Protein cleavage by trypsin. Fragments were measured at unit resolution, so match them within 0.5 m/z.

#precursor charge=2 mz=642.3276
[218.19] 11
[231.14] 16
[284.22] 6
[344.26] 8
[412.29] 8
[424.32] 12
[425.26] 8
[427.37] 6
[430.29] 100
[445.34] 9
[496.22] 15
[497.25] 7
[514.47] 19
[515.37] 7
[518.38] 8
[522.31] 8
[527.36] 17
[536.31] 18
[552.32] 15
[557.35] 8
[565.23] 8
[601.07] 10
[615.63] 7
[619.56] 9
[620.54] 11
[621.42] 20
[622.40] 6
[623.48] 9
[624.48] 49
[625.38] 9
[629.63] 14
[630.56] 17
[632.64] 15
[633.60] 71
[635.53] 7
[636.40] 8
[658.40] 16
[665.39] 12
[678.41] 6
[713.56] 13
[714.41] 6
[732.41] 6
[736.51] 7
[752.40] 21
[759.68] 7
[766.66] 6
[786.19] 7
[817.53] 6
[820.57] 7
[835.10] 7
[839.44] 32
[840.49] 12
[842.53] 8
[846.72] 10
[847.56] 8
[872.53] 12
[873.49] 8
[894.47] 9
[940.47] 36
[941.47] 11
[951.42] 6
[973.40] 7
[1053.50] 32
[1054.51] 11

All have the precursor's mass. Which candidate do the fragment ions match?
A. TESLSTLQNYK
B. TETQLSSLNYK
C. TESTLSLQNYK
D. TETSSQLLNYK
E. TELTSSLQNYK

Answer: E, TELTSSLQNYK. How many b and y ions does each candidate match? 11 for A, 6 for B, 9 for C, 4 for D and 13 for E.

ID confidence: 0.99
Fragment ions:
633.60 precursor-H2O(2+)
940.47 y8
1053.50 y9
839.44 y7
752.40 y6
527.36 y9(2+)
231.14 b2
552.32 y4
840.49 y7 isotope
424.32 y3
665.39 y5
1054.51 y9 isotope
941.47 y8 isotope
445.34 b4
344.26 b3
842.53 b8-H2O
732.41 b7
427.37 b4-H2O